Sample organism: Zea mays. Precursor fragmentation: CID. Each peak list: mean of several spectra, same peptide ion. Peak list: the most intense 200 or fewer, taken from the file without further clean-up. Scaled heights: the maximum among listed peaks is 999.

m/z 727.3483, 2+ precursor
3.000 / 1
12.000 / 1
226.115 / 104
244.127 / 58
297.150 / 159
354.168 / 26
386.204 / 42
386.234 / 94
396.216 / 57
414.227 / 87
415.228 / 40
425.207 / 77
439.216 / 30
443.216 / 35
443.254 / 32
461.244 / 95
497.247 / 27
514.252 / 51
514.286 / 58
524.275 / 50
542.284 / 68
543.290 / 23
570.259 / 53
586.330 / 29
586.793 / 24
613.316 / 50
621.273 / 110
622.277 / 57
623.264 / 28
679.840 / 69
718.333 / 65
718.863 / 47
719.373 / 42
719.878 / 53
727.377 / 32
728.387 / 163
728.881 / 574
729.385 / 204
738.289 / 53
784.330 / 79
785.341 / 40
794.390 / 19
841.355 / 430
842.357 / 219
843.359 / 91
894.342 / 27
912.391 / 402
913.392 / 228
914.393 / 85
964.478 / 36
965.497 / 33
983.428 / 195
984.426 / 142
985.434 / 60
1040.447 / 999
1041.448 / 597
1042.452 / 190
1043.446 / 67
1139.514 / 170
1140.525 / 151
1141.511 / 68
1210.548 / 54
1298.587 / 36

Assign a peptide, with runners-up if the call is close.
GVSAVGAAGYC[+57.0215]WGAK [99%]

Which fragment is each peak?
b3-H2O: 226.115
b3: 244.127
b4-H2O: 297.150
a5: 386.234
b5-H2O: 396.216
b5: 414.227
b5 iso1: 415.228
y4: 461.244
a7: 514.286
b7-H2O: 524.275
b7: 542.284
b7 iso1: 543.290
y11²⁺: 570.259
b8: 613.316
y5: 621.273
y5 iso1: 622.277
parent-H2O²⁺: 718.333
y6: 784.330
y6 iso1: 785.341
y7: 841.355
y7 iso1: 842.357
y7 iso2: 843.359
y8: 912.391
y8 iso1: 913.392
y8 iso2: 914.393
y9: 983.428
y9 iso1: 984.426
y9 iso2: 985.434
y10: 1040.447
y10 iso1: 1041.448
y10 iso2: 1042.452
y10 iso3: 1043.446
y11: 1139.514
y11 iso1: 1140.525
y11 iso2: 1141.511
y12: 1210.548